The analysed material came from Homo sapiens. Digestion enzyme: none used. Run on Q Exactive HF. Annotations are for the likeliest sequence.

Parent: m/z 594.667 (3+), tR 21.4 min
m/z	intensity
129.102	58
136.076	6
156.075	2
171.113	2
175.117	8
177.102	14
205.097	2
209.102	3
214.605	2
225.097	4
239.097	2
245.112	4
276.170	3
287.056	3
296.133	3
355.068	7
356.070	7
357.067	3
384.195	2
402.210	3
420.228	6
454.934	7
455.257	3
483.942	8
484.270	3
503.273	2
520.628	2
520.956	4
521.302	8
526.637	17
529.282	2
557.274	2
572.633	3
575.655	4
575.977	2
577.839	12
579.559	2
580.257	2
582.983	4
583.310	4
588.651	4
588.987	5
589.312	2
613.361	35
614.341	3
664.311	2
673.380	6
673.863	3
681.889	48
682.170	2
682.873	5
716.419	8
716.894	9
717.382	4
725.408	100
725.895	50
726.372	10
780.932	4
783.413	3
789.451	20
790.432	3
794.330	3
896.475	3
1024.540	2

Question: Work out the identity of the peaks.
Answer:
175.117  y1
177.102  a2
205.097  b2
209.102  int HA
225.097  int SH
276.170  int FK
296.133  int SHA
402.210  b4-18
420.228  b4
483.942  y12^3
521.302  y8^2
526.637  y13^3
557.274  b5
577.839  y9^2
588.987  p-17^3
613.361  y10^2
673.380  y11-17^2
681.889  y11^2
716.894  y12-17^2
725.408  y12^2
780.932  y13-17^2
783.413  y6-17
789.451  y13^2

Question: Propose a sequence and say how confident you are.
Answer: GFKSHALQLNNRQIR
Assignment confidence: very strong